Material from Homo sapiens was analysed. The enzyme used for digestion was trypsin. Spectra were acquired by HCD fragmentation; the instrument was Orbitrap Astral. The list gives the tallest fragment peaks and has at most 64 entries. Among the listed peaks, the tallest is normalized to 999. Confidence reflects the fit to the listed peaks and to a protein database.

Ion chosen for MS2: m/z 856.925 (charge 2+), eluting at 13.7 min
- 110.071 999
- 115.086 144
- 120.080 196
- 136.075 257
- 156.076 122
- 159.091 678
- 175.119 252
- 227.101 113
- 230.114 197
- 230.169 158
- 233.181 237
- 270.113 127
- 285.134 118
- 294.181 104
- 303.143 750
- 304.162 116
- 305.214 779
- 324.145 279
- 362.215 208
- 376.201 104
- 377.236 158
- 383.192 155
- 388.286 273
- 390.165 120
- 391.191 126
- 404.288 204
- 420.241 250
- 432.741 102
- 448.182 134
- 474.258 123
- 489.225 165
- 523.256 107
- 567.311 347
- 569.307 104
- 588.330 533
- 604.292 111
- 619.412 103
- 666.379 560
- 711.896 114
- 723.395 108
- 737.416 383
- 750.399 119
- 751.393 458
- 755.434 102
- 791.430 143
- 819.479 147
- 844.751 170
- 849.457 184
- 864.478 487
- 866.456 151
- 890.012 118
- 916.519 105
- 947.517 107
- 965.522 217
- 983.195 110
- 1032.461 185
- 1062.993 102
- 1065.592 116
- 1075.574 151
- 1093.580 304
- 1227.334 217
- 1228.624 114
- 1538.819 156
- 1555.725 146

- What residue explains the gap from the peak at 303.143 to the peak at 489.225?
  The interval measures 186.082 and matches tryptophan (W), residue mass 186.079.

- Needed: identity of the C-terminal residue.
  F = phenylalanine.

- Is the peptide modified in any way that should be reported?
  Yes: a TMTpro tag on the N-terminus.

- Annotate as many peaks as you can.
  110.071 (imm. H), 120.080 (imm. F), 136.075 (imm. Y), 159.091 (imm. W), 285.134 (y2-H2O), 303.143 (y2), 305.214 (cleaved tag), 390.165 (int PEY), 489.225 (y3), 588.330 (b3), 604.292 (int PEYLT), 723.395 (a4), 751.393 (b4), 864.478 (b5), 947.517 (b6-H2O), 965.522 (b6), 1065.592 (a7), 1075.574 (b7-H2O), 1093.580 (b7)

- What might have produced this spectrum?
  [TMTpro]-GPEYLTQMWHF, probability 0.99

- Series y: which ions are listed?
  y2 and y3.

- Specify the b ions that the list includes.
  b3, b4, b5, b6 and b7.

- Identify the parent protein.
  Importin-5 (IPO5, O00410), residues 738 to 748.